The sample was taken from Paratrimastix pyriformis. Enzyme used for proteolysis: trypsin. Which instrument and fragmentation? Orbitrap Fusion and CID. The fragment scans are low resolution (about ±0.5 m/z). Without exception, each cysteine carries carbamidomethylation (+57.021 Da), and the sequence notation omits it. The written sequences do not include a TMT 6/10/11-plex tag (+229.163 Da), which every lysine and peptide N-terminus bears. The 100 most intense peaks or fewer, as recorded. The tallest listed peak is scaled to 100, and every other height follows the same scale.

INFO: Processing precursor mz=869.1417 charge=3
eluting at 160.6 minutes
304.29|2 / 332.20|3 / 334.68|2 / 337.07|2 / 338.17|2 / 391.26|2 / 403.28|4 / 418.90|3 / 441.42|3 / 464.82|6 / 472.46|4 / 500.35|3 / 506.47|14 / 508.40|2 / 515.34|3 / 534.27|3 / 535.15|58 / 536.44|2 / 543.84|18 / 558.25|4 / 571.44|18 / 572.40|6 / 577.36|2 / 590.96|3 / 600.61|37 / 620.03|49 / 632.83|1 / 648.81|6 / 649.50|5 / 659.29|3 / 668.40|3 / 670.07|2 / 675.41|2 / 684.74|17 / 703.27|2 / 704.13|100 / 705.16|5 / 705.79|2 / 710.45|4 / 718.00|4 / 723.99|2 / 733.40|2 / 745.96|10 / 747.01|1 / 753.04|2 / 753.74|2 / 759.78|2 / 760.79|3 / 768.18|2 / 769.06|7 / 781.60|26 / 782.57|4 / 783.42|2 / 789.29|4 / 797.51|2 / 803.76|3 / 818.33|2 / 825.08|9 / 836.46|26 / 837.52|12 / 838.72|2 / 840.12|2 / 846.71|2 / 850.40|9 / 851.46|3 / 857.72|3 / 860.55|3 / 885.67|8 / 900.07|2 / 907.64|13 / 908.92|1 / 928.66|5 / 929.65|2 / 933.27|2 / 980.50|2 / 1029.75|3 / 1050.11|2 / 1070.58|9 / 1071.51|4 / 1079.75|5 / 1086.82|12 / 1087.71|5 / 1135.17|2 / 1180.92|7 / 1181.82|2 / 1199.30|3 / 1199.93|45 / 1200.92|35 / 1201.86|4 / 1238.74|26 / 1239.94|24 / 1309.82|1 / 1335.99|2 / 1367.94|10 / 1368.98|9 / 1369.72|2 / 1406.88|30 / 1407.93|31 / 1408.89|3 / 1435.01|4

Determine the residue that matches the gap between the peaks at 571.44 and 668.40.
The separation is 96.96, consistent with proline (P) at residue mass 97.05.

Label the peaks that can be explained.
| m/z | ion |
|---|---|
| 338.17 | y2 |
| 508.40 | y4 |
| 836.46 | y7 |
| 907.64 | y8 |
| 1070.58 | y9 |
| 1238.74 | y11 |
| 620.03 | y11^2 |
| 1406.88 | y13 |
| 704.13 | y13^2 |
| 789.29 | y15^2 |
| 472.46 | b2 |
| 571.44 | b3 |
| 668.40 | b4 |
| 781.60 | b5 |
| 928.66 | b6 |
| 1029.75 | b7 |
| 1086.82 | b8 |
| 1199.93 | b9 |
| 600.61 | b9^2 |
| 1367.94 | b11 |
| 684.74 | b11^2 |
| 850.40 | b14^2 |
| 885.67 | b15^2 |
| 572.40 | b3 13C |
| 782.57 | b5 13C |
| 837.52 | y7 13C |
| 929.65 | b6 13C |
| 1071.51 | y9 13C |
| 1087.71 | b8 13C |
| 1200.92 | b9 13C |
| 1239.94 | y11 13C |
| 1368.98 | b11 13C |
| 1407.93 | y13 13C |

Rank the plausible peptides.
ELVPIFTGLPAPAYAPCAGLYR (prob. 99%)

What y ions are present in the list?
y2, y4, y7, y8, y9, y11, y13 and y15.